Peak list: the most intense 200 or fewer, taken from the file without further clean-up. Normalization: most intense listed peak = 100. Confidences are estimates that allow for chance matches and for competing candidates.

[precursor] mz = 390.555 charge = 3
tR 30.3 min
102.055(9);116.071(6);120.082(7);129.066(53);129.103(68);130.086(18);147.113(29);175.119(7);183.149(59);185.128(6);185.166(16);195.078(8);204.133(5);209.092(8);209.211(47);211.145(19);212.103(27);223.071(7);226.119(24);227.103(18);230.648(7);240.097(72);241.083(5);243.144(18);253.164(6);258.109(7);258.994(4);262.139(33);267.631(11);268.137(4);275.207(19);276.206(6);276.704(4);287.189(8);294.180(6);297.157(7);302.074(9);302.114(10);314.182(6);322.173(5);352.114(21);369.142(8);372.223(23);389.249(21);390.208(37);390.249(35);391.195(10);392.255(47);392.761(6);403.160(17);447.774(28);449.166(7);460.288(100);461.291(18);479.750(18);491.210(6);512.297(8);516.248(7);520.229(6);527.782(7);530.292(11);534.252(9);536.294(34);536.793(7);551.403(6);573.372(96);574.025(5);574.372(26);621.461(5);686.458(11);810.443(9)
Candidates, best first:
1. EQEPILANKK: 99%
Modifications: none; Molecular formula: C51H88N14O17; Explained intensity: 55%; Backbone bonds with an ion: 7 of 9; Observed mass: 1168.643 Da; Order not shown by the fragments: E1-Q2, A7-N8
Peak identities:
460.288  y4
573.372  y5
240.097  b2-H2O
129.103  y1-H2O
183.149  internal PI-CO
392.255  y7(2+)
147.113  y1
447.774  y8-H2O(2+)
574.372  y5 M+1
372.223  y3-NH3
275.207  y2
211.145  internal PI
227.103  internal EP
243.144  internal NK
130.086  y1-NH3
461.291  y4 M+1
686.458  y6
102.055  a1
209.092  internal EP-H2O
287.189  y5(2+)
512.297  y9-NH3(2+)
369.142  b3-H2O
258.109  b2
230.648  y4(2+)
314.182  internal ANK
185.128  internal LA
241.083  b2-NH3

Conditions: Sample details: organism: Liquorilactobacillus hordei; strain: TMW 1.1822; material: whole culture cells; treatment: none (single culture); time: 10 hour; medium: water kefir medium. Digestion enzyme: trypsin. Note that the data were acquired on Q Exactive HF with HCD fragmentation.